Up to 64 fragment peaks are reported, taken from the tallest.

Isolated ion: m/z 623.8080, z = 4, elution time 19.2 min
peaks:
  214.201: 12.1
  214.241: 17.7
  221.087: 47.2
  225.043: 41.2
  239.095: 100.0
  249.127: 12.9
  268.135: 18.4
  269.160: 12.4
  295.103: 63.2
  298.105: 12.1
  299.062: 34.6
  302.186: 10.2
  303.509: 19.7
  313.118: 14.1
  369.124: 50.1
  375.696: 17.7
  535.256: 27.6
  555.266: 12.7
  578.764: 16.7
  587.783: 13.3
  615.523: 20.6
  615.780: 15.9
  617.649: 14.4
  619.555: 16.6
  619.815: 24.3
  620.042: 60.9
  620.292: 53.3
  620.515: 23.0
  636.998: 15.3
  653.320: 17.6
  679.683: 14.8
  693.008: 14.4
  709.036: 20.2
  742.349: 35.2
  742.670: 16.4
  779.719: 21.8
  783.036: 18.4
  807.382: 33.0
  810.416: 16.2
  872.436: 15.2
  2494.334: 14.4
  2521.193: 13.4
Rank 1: [Gln->pyro-Glu]-QDAASKAWRKNKMDESKHEIH, probability 90%
Mods: cyclisation to pyroglutamate on the N-terminus; Chemical formula: C106H166N34O34S; Intensity explained: 27%; Bonds covered: 9 of 20; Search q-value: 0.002
Peak annotations: 269.160: y2, 535.256: y4, 268.135: y4++, 375.696: y6++, 636.998: y15+++, 679.683: y16+++, 298.105: b3, 620.292: b11++, 807.382: b14++, 653.320: b17+++, 779.719: b20+++, 619.555: precursor-NH3++++, 619.815: precursor-NH3++++ isotope

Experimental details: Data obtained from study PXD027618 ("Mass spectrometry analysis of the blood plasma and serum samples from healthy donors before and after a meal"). The biological material was derived from Homo sapiens. Sample details: material: blood serum; clinical group: healthy; extract: endogenous peptides (below 10 kDa ultrafiltrate, C18 desalted). Protease: none. MS used: Q Exactive HF.